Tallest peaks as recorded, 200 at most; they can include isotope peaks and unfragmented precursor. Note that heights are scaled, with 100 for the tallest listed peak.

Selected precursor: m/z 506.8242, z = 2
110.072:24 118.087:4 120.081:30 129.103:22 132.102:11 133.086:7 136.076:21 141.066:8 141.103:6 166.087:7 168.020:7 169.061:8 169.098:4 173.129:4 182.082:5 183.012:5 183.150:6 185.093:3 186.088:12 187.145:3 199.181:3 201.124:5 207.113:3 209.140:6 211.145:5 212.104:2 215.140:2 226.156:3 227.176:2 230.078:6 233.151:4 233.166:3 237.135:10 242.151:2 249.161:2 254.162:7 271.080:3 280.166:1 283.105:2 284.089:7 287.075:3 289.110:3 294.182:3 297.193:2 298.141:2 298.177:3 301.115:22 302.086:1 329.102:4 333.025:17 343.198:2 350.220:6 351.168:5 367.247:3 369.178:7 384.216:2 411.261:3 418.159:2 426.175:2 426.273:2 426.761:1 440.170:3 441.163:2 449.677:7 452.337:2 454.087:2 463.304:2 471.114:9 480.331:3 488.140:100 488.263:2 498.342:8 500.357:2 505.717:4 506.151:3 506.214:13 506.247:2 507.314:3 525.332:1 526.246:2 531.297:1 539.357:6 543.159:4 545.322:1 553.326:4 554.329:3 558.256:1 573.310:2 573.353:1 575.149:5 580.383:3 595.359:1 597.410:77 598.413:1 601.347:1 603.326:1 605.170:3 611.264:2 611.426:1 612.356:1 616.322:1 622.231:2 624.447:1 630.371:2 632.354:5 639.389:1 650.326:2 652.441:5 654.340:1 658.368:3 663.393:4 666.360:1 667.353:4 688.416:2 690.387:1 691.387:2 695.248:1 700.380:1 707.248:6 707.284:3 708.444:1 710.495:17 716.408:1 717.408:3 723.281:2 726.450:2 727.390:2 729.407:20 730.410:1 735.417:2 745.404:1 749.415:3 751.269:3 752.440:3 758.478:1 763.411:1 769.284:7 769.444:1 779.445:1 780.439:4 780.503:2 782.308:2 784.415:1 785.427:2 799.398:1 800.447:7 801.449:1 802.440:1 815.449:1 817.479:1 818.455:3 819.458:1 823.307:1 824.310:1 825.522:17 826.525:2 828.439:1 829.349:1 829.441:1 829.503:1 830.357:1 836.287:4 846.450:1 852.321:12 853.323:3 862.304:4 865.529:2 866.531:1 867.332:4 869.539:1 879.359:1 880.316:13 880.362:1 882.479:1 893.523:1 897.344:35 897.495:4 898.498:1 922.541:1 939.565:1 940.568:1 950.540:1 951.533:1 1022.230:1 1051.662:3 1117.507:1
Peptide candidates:
* KPSILIQTL (0.90)
Modified residues: none
Calculated monoisotopic mass: 1011.6328 Da
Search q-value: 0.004
Species: Homo sapiens
Neutral mass: 1011.634 Da
Annotation: 132.10 = y1, 215.14 = y2-H2O, 226.16 = b2, 233.15 = y2, 343.20 = y3-H2O, 426.27 = b4, 539.36 = b5, 624.45 = a6, 652.44 = b6, 780.50 = b7
Probably mixed in: LPAPSWRAL, charge 2, m/z 505.79; its peaks: 211.15 = b2, 545.32 = y4, 632.35 = y5, 729.41 = y6, 800.45 = y7, 897.50 = y8

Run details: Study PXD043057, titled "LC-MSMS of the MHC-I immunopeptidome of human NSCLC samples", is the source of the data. This sample is of Homo sapiens origin. Recorded for this sample: material: lung tumor tissue; clinical group: non-small cell lung carcinoma; extract: MHC class I immunoprecipitation (W6/32), eluted peptides. Enzyme: none (no digestion step). MS used: orbitrap.